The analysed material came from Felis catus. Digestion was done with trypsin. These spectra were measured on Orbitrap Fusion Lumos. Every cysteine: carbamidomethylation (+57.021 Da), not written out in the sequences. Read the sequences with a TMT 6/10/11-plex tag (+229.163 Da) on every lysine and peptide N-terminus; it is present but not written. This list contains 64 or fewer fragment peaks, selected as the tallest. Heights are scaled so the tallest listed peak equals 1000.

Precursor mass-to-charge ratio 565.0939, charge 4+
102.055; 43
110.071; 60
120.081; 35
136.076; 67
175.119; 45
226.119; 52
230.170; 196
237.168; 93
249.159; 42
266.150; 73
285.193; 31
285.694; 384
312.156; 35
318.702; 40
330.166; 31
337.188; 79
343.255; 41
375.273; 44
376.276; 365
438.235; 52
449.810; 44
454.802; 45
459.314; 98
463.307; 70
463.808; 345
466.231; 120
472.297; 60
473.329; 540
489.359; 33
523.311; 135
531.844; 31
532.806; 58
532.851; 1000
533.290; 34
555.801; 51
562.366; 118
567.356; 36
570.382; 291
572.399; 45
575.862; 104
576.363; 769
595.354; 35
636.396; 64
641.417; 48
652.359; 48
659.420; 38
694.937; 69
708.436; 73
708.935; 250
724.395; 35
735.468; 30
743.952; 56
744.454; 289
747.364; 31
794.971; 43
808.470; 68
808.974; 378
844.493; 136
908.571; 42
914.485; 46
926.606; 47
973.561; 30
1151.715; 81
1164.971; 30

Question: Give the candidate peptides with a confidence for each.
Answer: LEPKPQPPAAEAPPK (confidence 99%)

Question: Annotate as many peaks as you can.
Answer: y1 +K at 376.276, y2 +P at 473.329, y2++ at 237.168, y3 +P at 570.382, y3++ at 285.694, y4 +A at 641.417, b1 +L at 343.255, b2 +E at 472.297, b4 +PK at 926.606, b4++ at 463.808, b6 +PQ at 1151.715, b6++ at 576.363, b9++ +PPA at 708.935, b10++ +A at 744.454, b11++ +E at 808.974, b12++ +A at 844.493, b4-H2O++ at 454.802, b6-H2O++ at 567.356, internal-PQ at 226.119, internal-PPA at 266.150, internal-PPAA at 337.188, internal-PPAAE at 466.231, immonium E at 102.055, cleaved tag at 230.170